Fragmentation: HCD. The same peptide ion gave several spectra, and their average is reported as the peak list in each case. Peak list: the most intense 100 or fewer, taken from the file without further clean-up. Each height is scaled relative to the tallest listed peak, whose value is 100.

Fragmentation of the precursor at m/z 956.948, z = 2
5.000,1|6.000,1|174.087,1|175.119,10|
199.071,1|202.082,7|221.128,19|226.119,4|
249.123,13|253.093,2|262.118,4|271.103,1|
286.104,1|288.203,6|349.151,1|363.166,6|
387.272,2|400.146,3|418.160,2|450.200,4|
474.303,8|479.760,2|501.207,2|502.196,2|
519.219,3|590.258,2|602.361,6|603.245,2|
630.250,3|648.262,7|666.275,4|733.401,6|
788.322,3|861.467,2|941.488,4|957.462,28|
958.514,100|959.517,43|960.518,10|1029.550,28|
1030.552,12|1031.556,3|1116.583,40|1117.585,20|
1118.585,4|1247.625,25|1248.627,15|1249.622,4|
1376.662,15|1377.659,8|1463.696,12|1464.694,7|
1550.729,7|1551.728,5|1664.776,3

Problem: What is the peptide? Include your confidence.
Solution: TFNSSEMSAPQMQSVLR - 99%

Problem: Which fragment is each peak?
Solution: {"175.119": "y1", "288.203": "y2", "387.272": "y3", "474.303": "y4", "602.361": "y5", "733.401": "y6", "861.467": "y7", "479.760": "y8++", "1029.550": "y9", "1116.583": "y10", "1247.625": "y11", "1376.662": "y12", "1463.696": "y13", "1550.729": "y14", "1664.776": "y15", "249.123": "b2", "363.166": "b3", "450.200": "b4", "666.275": "b6", "941.488": "y8-NH3", "519.219": "b5-H2O", "648.262": "b6-H2O", "221.128": "a2", "174.087": "internal NS-CO", "202.082": "internal NS", "226.119": "internal PQ", "262.118": "internal FN", "349.151": "internal FNS", "418.160": "internal NSSE", "1030.552": "y9 iso1", "1031.556": "y9 iso2", "1117.585": "y10 iso1", "1118.585": "y10 iso2", "1248.627": "y11 iso1", "1249.622": "y11 iso2", "1377.659": "y12 iso1", "1464.694": "y13 iso1", "1551.728": "y14 iso1"}

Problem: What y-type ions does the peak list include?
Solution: y1, y2, y3, y4, y5, y6, y7, y8, y9, y10, y11, y12, y13, y14 and y15.

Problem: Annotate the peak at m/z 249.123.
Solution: You are looking at b2 at m/z 249.123, which corresponds to the first 2 residues (TF), charge 1+.

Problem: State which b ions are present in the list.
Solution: b2, b3, b4 and b6.